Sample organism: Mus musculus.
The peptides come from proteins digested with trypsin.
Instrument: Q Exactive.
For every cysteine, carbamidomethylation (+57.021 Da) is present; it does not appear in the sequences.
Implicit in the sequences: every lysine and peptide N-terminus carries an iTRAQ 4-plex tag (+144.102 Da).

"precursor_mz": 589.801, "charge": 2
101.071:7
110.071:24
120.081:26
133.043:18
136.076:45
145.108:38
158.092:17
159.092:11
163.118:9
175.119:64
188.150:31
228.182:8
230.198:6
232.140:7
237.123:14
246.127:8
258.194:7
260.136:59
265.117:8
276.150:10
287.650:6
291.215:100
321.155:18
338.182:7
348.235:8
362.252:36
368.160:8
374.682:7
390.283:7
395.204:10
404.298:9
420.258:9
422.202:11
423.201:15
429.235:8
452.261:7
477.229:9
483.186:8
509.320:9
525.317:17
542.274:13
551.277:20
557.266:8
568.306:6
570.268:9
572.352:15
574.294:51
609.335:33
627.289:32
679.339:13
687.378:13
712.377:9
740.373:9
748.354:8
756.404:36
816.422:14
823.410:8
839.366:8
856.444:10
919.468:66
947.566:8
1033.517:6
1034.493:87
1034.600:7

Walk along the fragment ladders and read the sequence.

The precursor ion (m/z 589.801, charge 2+) has a neutral mass of 1177.587 Da.

Start at 19.018 (water plus a proton) and follow the y series from the C-terminus:
y1 175.119: +156.101 = R
y2 338.182: +163.063 = Y
y? 609.335: +271.153 = residues left unassigned
y? 756.404: +147.069 = F
y? 919.468: +163.064 = Y
Spacing between the final y ion and MH+: 259.13 = D with the terminal +144.10

b series | from N-terminus | start H+ (1.007):
b1 260.136: +259.129 = D with the terminal +144.10
b2 423.201: +163.065 = Y
b3 570.268: +147.067 = F
b4 627.289: +57.021 = G
b5 740.373: +113.084 = L/I
What remains between the final b ion and the whole peptide (MH+, less water)? 420.21 = residues left unassigned

From b 740.373, y 338.182 and the neutral mass: 101.05 = T

The spectrum is assigned to DYFGLTYR, calculated mass 1177.589 Da. The steps do not tell L from I, so the letters chosen there are not shown by the ladders.

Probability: 0.99
Ions assigned: 120.081 -> imm(F); 136.076 -> imm(Y); 145.108 -> intact tag; 158.092 -> y1-NH3; 175.119 -> y1; 232.140 -> a1; 260.136 -> b1; 321.155 -> y2-NH3; 338.182 -> y2; 368.160 -> int. YFG; 395.204 -> a2; 422.202 -> y3-NH3; 423.201 -> b2; 542.274 -> a3; 570.268 -> b3; 609.335 -> y5; 627.289 -> b4; 712.377 -> a5; 740.373 -> b5; 756.404 -> y6; 823.410 -> b6-H2O; 919.468 -> y7